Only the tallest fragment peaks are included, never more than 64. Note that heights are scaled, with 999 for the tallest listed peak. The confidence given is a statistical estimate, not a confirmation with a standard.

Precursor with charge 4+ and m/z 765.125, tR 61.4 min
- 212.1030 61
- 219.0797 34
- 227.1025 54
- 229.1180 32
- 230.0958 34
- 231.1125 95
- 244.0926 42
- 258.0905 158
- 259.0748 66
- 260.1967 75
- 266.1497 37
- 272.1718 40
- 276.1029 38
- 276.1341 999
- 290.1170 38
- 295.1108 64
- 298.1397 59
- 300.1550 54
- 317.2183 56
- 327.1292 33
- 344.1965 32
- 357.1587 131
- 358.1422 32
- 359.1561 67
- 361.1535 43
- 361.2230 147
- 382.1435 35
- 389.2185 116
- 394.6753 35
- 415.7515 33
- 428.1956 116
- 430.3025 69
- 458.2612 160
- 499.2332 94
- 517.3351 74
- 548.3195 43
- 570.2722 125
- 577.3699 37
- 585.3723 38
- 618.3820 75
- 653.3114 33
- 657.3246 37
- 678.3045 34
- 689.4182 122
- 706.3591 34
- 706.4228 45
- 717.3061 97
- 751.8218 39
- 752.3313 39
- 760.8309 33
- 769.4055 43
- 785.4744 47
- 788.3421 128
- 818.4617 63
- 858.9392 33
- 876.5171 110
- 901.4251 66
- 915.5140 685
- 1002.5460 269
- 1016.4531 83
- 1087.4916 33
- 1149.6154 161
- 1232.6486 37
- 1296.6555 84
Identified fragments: 276.1341 -> b3, 915.5140 -> y9, 1002.5460 -> y10, 1149.6154 -> y11, 458.2612 -> y9++, 258.0905 -> internal PC(cam), 361.2230 -> a4, 357.1587 -> internal PC(cam)V, 570.2722 -> internal PC(cam)VAAA, 689.4182 -> y7, 428.1956 -> internal PC(cam)VA, 389.2185 -> b4, 499.2332 -> internal PC(cam)VAA, 1296.6555 -> y12, 618.3820 -> y6, 260.1967 -> y2, 517.3351 -> y5, 430.3025 -> y4, 295.1108 -> internal M(ox)F, 818.4617 -> y8, 298.1397 -> internal PEA, 227.1025 -> internal PE, 300.1550 -> internal ALD, 361.1535 -> internal AAAM(ox), 244.0926 -> internal DAG, 276.1029 -> internal QM(ox), 290.1170 -> internal AAM(ox), 1232.6486 -> y12-CH4SO, 382.1435 -> internal M(ox)FS, 219.0797 -> internal AM(ox), 230.0958 -> internal PC(cam)-CO, 229.1180 -> internal LD
Top hit: GFAIPC(cam)VAAAM(ox)ALDAGTQM(ox)FSPEATSGLIK
Match confidence: 0.90
Order taken from the database: G1-A3, P5-Q18, G27-L28, I29-K30

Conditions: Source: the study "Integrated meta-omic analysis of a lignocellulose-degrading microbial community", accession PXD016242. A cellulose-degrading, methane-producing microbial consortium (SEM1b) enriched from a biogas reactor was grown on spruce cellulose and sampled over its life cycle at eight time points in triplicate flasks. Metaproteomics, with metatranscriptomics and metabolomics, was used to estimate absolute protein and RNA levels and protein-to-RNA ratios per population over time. Sample conditions: organism: SEM1b microbial consortium (Ruminiclostridium thermocellum, Coprothermobacter proteolyticus, Methanothermobacter thermautotrophicus and others); material: cells from culture; medium: spruce cellulose medium; time: 23 h. Proteolytic enzyme: trypsin. Spectra were acquired by HCD fragmentation; the instrument was Q Exactive.